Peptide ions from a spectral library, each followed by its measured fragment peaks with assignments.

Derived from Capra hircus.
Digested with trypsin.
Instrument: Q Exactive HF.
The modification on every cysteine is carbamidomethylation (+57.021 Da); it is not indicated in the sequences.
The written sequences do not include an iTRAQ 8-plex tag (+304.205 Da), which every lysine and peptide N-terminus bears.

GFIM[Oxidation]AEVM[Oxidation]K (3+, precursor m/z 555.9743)
101.071, 22
102.055, 161 <E immonium>
110.071, 160
127.087, 30
129.102, 28
130.087, 23
136.076, 49
139.087, 70
141.092, 86
141.105, 20
143.102, 19
143.110, 29
145.101, 94
147.109, 141
148.043, 19
149.117, 69
153.107, 66
155.082, 41
157.097, 37
159.090, 20
159.105, 73
160.088, 17
163.097, 18
163.111, 46
165.118, 25
166.086, 68
169.134, 20
171.076, 19
173.093, 41 <int. AE-28>
175.119, 43
180.103, 43
183.114, 49
191.085, 64 <int. M[Oxidation]A-28>
201.088, 77 <int. AE>
201.123, 42
201.182, 199
203.183, 166
205.190, 112
211.108, 25
219.080, 81 <int. M[Oxidation]A>
219.193, 168
221.195, 134
223.201, 73
227.419, 35
228.126, 29
233.132, 21 <int. IM[Oxidation]-28>
255.154, 16
261.127, 22 <int. IM[Oxidation]>
267.680, 127 <y2-64^2>
284.125, 27
299.679, 40 <y2^2>
305.210, 114 <whole tag>
311.695, 80
312.158, 25
314.163, 29
316.169, 39
317.214, 50
323.218, 44
348.124, 34
361.228, 30
362.230, 369 <b1>
374.233, 19
374.735, 132
385.213, 155
388.281, 18
404.278, 16
413.233, 22
415.238, 17
418.294, 27
439.257, 78
450.309, 23
451.315, 320 <y1>
453.256, 49
461.298, 24
480.298, 35
481.305, 351 <a2>
507.317, 37
508.300, 66
509.299, 1000 <b2>
534.352, 260 <y2-64>
594.389, 130 <a3>
598.350, 138 <y2>
621.385, 52
622.383, 764 <b3>
633.421, 126 <y3-64>
697.414, 67 <y3>
705.420, 100 <b4-64>
744.451, 32
748.466, 17
762.462, 31 <y4-64>
769.420, 180 <b4>
776.456, 39 <b5-64>
812.459, 35 <a5>
826.473, 16 <y4>
833.500, 33 <y5-64>
840.454, 81 <b5>
877.505, 18
905.498, 51 <b6-64>
941.515, 21
969.499, 56 <b6>
Reliability: 0.99

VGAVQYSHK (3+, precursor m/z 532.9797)
101.071, 330 <Q immonium>
102.055, 225
103.088, 118
105.095, 93
110.071, 1000 <H immonium>
112.087, 53
127.087, 61
136.076, 465 <Y immonium>
139.087, 134
141.092, 224
141.105, 49
143.104, 94
145.101, 194
147.110, 306
149.117, 112
153.108, 435
156.076, 61
157.096, 157
158.093, 90
159.105, 179
163.096, 49
163.112, 165
165.117, 85
171.251, 39
171.343, 33
171.395, 36
175.119, 524
176.120, 41
181.619, 80
188.109, 45
190.153, 39
201.182, 321
203.184, 316
205.191, 107
210.087, 35
217.136, 40
219.192, 232
220.643, 55
221.194, 170
223.201, 101
225.099, 72
228.135, 89 <int. GAV>
229.130, 57
231.154, 40
252.145, 36
287.696, 45
294.690, 196 <y2^2>
295.153, 52
305.208, 283
312.178, 63
313.178, 33
316.164, 34
323.217, 153
338.206, 46 <y3^2>
370.191, 35
376.284, 41 <a1>
404.278, 313 <b1>
411.244, 113
419.739, 32 <y4^2>
420.236, 759
433.263, 139
434.259, 97
440.277, 249
442.276, 42
450.309, 36
451.314, 495 <y1>
452.278, 76
461.300, 444 <b2>
475.256, 35 <y5-17^2>
504.344, 141 <a3>
505.324, 41
517.814, 34
523.814, 109
531.338, 37
546.389, 69
573.307, 39
573.806, 82 <b8^2>
574.383, 89
583.299, 39
588.377, 174 <y2>
603.408, 49 <a4>
611.360, 72
612.366, 88
617.425, 56
631.405, 258 <b4>
632.305, 56
645.426, 54
648.422, 43
675.407, 97 <y3>
704.462, 55
732.444, 65
759.464, 180 <b5>
787.403, 37
791.491, 66
819.486, 45
838.469, 36 <y4>
854.479, 40
862.530, 168
908.525, 42
950.555, 80
Reliability: 0.99

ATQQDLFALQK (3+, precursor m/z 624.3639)
101.071, 183 <Q immonium>
102.055, 32
103.054, 26
110.071, 198
129.066, 38
129.102, 53
130.086, 52
131.118, 29
136.076, 128
139.087, 50
141.091, 82
141.103, 59
143.110, 69
145.101, 112
147.109, 155
149.117, 61
153.108, 72
157.097, 34
157.134, 92 <int. AL-28>
159.105, 63
163.111, 69
165.118, 36
172.033, 25
175.119, 32
185.128, 28 <int. AL>
191.118, 44 <int. FA-28>
201.124, 27
201.182, 258
203.184, 184
205.190, 110
219.113, 48 <int. FA>
219.192, 210
221.194, 135
223.201, 100
227.067, 40
227.415, 24
230.114, 50 <int. TQ>
230.145, 41
233.132, 31
233.165, 38
240.098, 38
242.150, 29 <int. LQ>
244.092, 133 <int. QD>
258.144, 31
281.185, 103
294.176, 100
298.158, 30
303.183, 39
304.227, 22
305.208, 165 <whole tag>
323.221, 71
342.156, 36
344.165, 49
348.253, 28 <a1>
349.692, 26
355.124, 67
357.178, 22
367.210, 45
372.153, 25
375.243, 39
376.184, 23 <int. DLF>
376.245, 480 <b1>
407.203, 72
415.717, 74
416.208, 23
418.294, 28
424.722, 146
433.271, 50
440.278, 23
450.314, 22
451.314, 465 <y1>
456.174, 30
459.284, 125 <b2-18>
473.197, 47 <int. TQQD>
477.294, 188 <b2>
509.342, 26
544.237, 35
561.357, 105
562.347, 223 <y2-17>
577.353, 30 <a3>
579.373, 184 <y2>
587.344, 66 <b3-18>
605.352, 252 <b3>
622.377, 22
691.447, 22
692.460, 127 <y3>
725.374, 31
726.371, 51
733.413, 97 <b4>
763.495, 104 <y4>
831.416, 52 <b5-17>
847.433, 50
848.437, 1000 <b5>
910.563, 44 <y5>
933.540, 63
944.486, 23 <b6-17>
961.520, 373 <b6>
1080.588, 30 <a7>
1108.586, 79 <b7>
1179.627, 50 <b8>
Reliability: 0.99

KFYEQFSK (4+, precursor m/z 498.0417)
101.071, 188 <Q immonium>
102.055, 157 <E immonium>
103.054, 32
110.072, 16
129.066, 92
129.102, 36
130.086, 30
131.082, 20
136.076, 663 <Y immonium>
139.087, 55
141.091, 67
141.103, 42
143.107, 41
145.101, 112
147.044, 18
147.077, 17
147.109, 136
149.117, 60
153.108, 206
157.098, 22
157.134, 19
159.077, 94
159.104, 40
163.112, 42
165.118, 28
175.119, 18
201.182, 298
203.184, 211
205.191, 119
207.113, 31 <int. FS-28>
215.120, 17
219.192, 214
221.194, 152
223.201, 86
230.111, 67
233.133, 21
235.108, 17 <int. FS>
240.098, 43
258.110, 20
259.108, 18
265.119, 39 <int. YE-28>
269.677, 47 <y2^2>
283.145, 79
284.145, 16
293.113, 53 <int. YE>
302.154, 22
304.227, 24
305.208, 134 <whole tag>
311.140, 29
320.163, 20
322.235, 52
342.145, 18
355.259, 84
368.756, 143
369.256, 1000 <b1^2>
388.282, 49
398.236, 20 <y4-18^2>
428.291, 57
428.793, 383
433.304, 47 <y1-18>
442.292, 103
442.791, 694 <b2^2>
451.314, 332 <y1>
509.825, 39
510.325, 333
517.310, 21
519.323, 38
520.336, 22 <y2-18>
523.824, 41
524.322, 282 <b3^2>
537.342, 40
538.346, 427 <y2>
539.239, 72
552.377, 36
562.362, 28
574.846, 118
580.373, 21
588.345, 45
588.844, 279 <b4^2>
591.395, 20
595.405, 19
597.353, 106
638.877, 47
652.322, 99
652.872, 131 <b5^2>
653.361, 53
666.394, 21
685.415, 93 <y3>
715.441, 40
737.505, 31 <b1>
738.473, 17
743.438, 33
765.412, 35
796.448, 29 <y4-17>
844.485, 21
872.479, 53
873.500, 16
884.573, 16 <b2>
889.510, 22
1000.537, 31
Reliability: 0.99

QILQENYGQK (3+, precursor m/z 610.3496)
101.071, 199 <Q immonium>
102.055, 79 <E immonium>
110.071, 153
126.055, 21
129.066, 48
129.102, 48
130.086, 27
131.118, 46
136.076, 680 <Y immonium>
139.087, 72
141.091, 140
141.103, 71
143.108, 66
145.100, 164
147.109, 231
149.117, 83
153.108, 155
155.082, 20
157.097, 61
159.104, 71
163.112, 76
165.118, 46
169.134, 39
175.119, 36
183.113, 37
186.088, 23 <int. GQ>
188.110, 37
199.071, 23
201.183, 367
203.183, 214
205.191, 110
215.121, 26
217.137, 44
219.193, 274
221.092, 25 <int. YG>
221.194, 161
223.200, 87
226.082, 59 <int. EN-18>
227.409, 24
227.432, 28
230.115, 28
233.095, 31
233.132, 43
241.082, 65
242.150, 82 <int. LQ>
244.093, 21 <int. EN>
249.155, 26
250.118, 41
258.110, 36
258.146, 33
261.088, 27
273.680, 53
281.185, 46
281.679, 24 <y2-17^2>
304.227, 21
305.209, 209 <whole tag>
322.235, 41
323.220, 41
330.221, 28
333.166, 89
340.152, 22
342.159, 25
344.166, 26
355.128, 32
362.229, 45
388.283, 28
390.298, 24
405.274, 71 <a1>
418.295, 114
432.266, 36
433.267, 1000 <b1>
451.314, 380 <y1>
452.324, 78
458.772, 21
461.299, 65
465.330, 21
517.360, 40
518.358, 138 <a2>
545.352, 22
546.352, 625 <b2>
561.365, 30 <y2-18>
562.350, 86 <y2-17>
579.367, 39 <y2>
582.351, 27
612.346, 24
619.369, 39 <y3-17>
625.883, 50
636.396, 219 <y3>
659.435, 286 <b3>
676.464, 31
742.426, 27
787.497, 130 <b4>
788.487, 36
799.459, 48 <y4>
800.450, 32
898.483, 20
913.494, 26 <y5>
916.532, 51 <b5>
1030.576, 69 <b6>
1379.035, 23
Reliability: 0.99